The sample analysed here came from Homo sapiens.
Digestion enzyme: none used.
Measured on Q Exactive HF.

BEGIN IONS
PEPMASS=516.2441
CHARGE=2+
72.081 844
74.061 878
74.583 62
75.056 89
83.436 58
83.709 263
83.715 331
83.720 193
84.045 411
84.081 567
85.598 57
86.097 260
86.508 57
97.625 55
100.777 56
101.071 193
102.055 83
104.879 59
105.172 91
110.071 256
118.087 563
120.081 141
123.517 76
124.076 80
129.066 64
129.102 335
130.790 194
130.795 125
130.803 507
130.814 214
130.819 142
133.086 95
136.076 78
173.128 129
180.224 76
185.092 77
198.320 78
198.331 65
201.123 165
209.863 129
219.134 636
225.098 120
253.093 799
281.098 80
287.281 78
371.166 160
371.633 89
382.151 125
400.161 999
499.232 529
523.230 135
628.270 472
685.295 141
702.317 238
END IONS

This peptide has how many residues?
9 amino acid residues.

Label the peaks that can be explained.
{"118.087": "y1 +V", "219.134": "y2 +T", "253.093": "b2 +DH", "400.161": "b3 +F", "499.232": "b4 +V", "628.270": "b5 +E", "685.295": "b6 +G", "201.123": "y2-H2O", "382.151": "b3-H2O", "225.098": "a2", "72.081": "imm V", "74.061": "imm T", "84.045": "imm E-H2O", "101.071": "imm Q", "102.055": "imm E", "110.071": "imm H", "120.081": "imm F"}

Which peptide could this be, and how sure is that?
1) DHFVEGQTV - firm, 99%

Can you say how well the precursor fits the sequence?
Theoretical m/z 516.2433; mass error +1.6 ppm.

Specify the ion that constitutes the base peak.
Ion b3 is the peak at m/z 400.161: the first 3 residues (DHF), charge 1+.

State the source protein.
Protein RRP5 homolog (PDCD11, Q14690), residues 771 to 779.

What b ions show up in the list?
b2, b3, b4, b5 and b6.